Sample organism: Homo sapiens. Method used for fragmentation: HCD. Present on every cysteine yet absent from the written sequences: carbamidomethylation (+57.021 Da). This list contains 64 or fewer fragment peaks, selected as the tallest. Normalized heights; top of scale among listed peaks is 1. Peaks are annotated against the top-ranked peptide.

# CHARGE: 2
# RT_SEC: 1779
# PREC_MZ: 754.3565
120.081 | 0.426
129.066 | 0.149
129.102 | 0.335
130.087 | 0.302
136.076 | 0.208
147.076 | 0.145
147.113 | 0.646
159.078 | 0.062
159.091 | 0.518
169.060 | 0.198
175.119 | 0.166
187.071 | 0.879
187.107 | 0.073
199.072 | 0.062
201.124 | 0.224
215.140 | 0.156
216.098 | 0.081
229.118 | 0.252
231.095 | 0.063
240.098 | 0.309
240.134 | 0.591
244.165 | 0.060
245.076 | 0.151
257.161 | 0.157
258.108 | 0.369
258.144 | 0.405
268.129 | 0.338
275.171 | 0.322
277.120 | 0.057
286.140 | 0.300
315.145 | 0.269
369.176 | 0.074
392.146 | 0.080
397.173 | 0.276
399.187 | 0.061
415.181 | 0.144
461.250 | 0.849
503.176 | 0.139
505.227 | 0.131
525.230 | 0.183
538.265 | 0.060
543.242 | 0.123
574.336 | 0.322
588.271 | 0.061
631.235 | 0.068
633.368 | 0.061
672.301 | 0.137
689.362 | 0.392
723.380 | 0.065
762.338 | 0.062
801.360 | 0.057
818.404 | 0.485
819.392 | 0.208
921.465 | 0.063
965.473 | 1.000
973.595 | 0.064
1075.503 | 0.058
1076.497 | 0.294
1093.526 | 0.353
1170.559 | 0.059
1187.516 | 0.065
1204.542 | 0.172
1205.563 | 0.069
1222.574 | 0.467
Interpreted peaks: 120.081 [F immonium], 129.102 [y1-H2O], 130.087 [y1-NH3], 147.113 [y1], 159.078 [a2], 159.091 [W immonium], 169.060 [b2-H2O], 187.071 [b2], 201.124 [int. VE-CO], 229.118 [int. VE], 240.098 [int. EQ-H2O], 245.076 [int. ED], 257.161 [y2-H2O], 258.108 [int. EQ], 258.144 [a3], 268.129 [b3-H2O], 275.171 [y2], 277.120 [int. FE], 286.140 [b3], 315.145 [int. WQ], 392.146 [int. FED], 397.173 [b4-H2O], 415.181 [b4], 461.250 [y3], 505.227 [int. FEDI], 525.230 [b5-H2O], 538.265 [y8-H2O++], 543.242 [b5], 574.336 [y4], 672.301 [b6-H2O], 689.362 [y5], 818.404 [y6], 965.473 [y7], 1076.497 [y8-NH3], 1093.526 [y8], 1222.574 [y9]
Peptide: EGVEQFEDIWQK (confidence 0.99)
Modified residues: none; Monoisotopic mass: 1506.6991 Da; Explained intensity: 79%; Protein: CCR4-NOT transcription complex subunit 3 (CNOT3, O75175); Protein positions: 20-31; Observed mass: 1506.698 Da